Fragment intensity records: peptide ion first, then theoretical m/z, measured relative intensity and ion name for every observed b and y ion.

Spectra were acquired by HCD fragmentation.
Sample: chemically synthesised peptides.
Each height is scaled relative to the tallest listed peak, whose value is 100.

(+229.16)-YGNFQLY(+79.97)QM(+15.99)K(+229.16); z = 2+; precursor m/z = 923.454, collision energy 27
```text
376.276 / 100 <y1>;
393.234 / 91 <b1>;
450.255 / 28 <b2>;
523.311 / 16 <y2>;
564.298 / 57 <b3>;
651.370 / 28 <y3>;
711.366 / 58 <b4>;
839.425 / 56 <b5>;
894.399 / 42 <y4>;
952.509 / 53 <b6>;
1007.483 / 35 <y5>;
1135.542 / 9 <y6>;
1195.539 / 17 <b7>;
1282.610 / 19 <y7>;
1323.597 / 20 <b8>;
1396.653 / 9 <y8>;
1453.675 / 31 <y9>
```

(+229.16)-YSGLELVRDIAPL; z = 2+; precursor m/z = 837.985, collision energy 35
```text
229.155 / 82 <y2>;
300.192 / 7 <y3>;
393.234 / 33 <b1>;
480.266 / 18 <b2>;
537.287 / 12 <b3>;
574.337 / 16 <b8^2>;
631.851 / 100 <b9^2>;
650.371 / 13 <b4>;
688.393 / 35 <b10^2>;
723.911 / 74 <b11^2>;
772.438 / 23 <b12^2>;
779.414 / 38 <b5>;
783.472 / 6 <y7>;
892.498 / 30 <b6>;
896.556 / 16 <y8>;
991.566 / 11 <b7>;
1025.599 / 10 <y9>;
1195.704 / 14 <y11>;
1262.694 / 7 <b9>;
1282.737 / 34 <y12>;
1446.815 / 20 <b11>
```

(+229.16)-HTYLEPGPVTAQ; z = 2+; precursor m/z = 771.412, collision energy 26
```text
147.076 / 14 <y1>;
218.114 / 6 <y2>;
319.161 / 6 <y3>;
367.229 / 2 <b1>;
468.277 / 3 <b2>;
485.763 / 3 <b6^2>;
514.274 / 7 <b7^2>;
515.282 / 5 <y5>;
562.801 / 7 <b8^2>;
572.304 / 1 <y6>;
612.335 / 10 <b9^2>;
631.340 / 6 <b3>;
662.859 / 8 <b10^2>;
669.357 / 27 <y7>;
698.377 / 4 <b11^2>;
744.424 / 15 <b4>;
798.399 / 1 <y8>;
873.467 / 100 <b5>;
970.520 / 2 <b6>;
1027.541 / 19 <b7>;
1223.662 / 16 <b9>;
1324.710 / 4 <b10>;
1395.747 / 3 <b11>
```

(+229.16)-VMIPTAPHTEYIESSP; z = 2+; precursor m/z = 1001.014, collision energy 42
```text
116.071 / 4 <y1>;
203.103 / 4 <y2>;
329.239 / 37 <b1>;
460.279 / 76 <b2>;
538.810 / 19 <b8^2>;
573.363 / 100 <b3>;
589.334 / 13 <b9^2>;
653.855 / 11 <b10^2>;
670.416 / 3 <b4>;
735.387 / 3 <b11^2>;
771.464 / 30 <b5>;
842.501 / 65 <b6>;
1076.612 / 1 <b8>
```

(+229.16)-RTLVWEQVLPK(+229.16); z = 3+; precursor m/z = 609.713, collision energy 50
```text
193.639 / 4 <b1^2>;
237.168 / 8 <y2^2>;
244.163 / 13 <b2^2>;
300.705 / 10 <b3^2>;
350.239 / 9 <b4^2>;
376.276 / 62 <y1>;
386.271 / 13 <b1>;
443.279 / 16 <b5^2>;
473.328 / 100 <y2>;
487.319 / 5 <b2>;
507.800 / 20 <b6^2>;
571.830 / 7 <b7^2>;
586.413 / 8 <y3>;
600.403 / 16 <b3>;
699.471 / 22 <b4>;
885.551 / 9 <b5>;
942.582 / 1 <y6>;
1014.593 / 19 <b6>;
1142.652 / 5 <b7>
```